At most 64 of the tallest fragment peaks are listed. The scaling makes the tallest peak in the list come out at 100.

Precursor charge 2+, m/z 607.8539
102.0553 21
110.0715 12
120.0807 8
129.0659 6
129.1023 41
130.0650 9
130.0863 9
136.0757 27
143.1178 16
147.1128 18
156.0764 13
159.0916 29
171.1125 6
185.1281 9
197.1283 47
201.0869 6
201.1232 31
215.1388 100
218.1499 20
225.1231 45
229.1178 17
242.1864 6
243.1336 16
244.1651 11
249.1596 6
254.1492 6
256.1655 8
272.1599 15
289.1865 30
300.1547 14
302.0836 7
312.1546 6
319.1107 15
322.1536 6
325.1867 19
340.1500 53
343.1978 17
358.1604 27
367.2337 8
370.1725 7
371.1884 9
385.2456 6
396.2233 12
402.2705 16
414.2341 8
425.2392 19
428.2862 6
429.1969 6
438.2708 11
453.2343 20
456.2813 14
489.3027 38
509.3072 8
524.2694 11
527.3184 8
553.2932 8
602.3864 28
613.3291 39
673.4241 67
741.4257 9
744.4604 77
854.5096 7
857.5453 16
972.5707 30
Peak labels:
215.1388	a2
744.4604	y8
673.4241	y7
340.1500	b3-H2O
225.1231	b2-H2O
129.1023	y1-H2O
489.3027	y5
201.1232	y2-NH3
289.1865	y3
972.5707	y10
602.3864	y6
358.1604	b3
102.0553	a1
218.1499	y2
453.2343	b4-H2O
147.1128	y1
229.1178	internal LD
343.1978	internal AALS
857.5453	y9
243.1336	b2
402.2705	y4
272.1599	y3-NH3
300.1547	internal DLA
524.2694	b5-H2O
130.0863	y1-NH3
185.1281	internal LA
256.1655	internal LAA
385.2456	y4-NH3
Assignment: ELDLAALSLAAK [almost certain, 99%]
Theoretical neutral mass: 1213.6918 Da; Precursor mass error: +1.2 ppm; Share of listed intensity explained: 64%; Bond coverage: 10 of 11; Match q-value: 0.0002; Protein: Zinc finger CCCH domain-containing protein 15 homolog (CG8635, Q7JWR9); Location: 321-332; Taxon: Drosophila melanogaster; Stretches of unproven order: E1-L2

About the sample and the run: Sample species: Drosophila melanogaster. Proteolytic enzyme: trypsin. The measurements used Q Exactive as the mass spectrometer and HCD for fragmentation.